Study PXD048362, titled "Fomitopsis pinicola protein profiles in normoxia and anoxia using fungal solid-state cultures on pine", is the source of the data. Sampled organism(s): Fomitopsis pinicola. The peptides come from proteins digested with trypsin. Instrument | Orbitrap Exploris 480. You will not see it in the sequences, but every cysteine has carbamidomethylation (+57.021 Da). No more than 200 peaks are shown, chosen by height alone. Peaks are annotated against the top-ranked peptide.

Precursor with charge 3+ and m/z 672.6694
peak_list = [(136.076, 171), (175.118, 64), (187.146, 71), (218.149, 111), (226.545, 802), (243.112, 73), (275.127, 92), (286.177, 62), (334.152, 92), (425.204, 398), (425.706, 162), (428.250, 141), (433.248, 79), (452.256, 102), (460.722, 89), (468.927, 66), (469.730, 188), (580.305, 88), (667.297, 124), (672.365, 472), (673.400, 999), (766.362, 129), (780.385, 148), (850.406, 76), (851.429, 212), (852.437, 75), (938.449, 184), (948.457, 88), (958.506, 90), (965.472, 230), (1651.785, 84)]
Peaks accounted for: Imm-Y (136.076); y2 (218.149); b2 (275.127); internal TAL (286.177); b5++ (334.152); b7-H2O++ (425.204); b7-H2O++ 13C (425.706); y4 (452.256); b8-H2O++ (460.722); b8++ (469.730); y5 (580.305); b5 (667.297); b6 (766.362); y7 (780.385); y8 (851.429); y8 13C (852.437); b8 (938.449); y9-NH3 (948.457); y9 (965.472)
Proposed peptide: HHQTYVTALNAAEQAYAK (confidence 99%)
Formula: C89H134N26O28 | Monoisotopic mass: 2014.9861 Da | Mass error: +0.1 ppm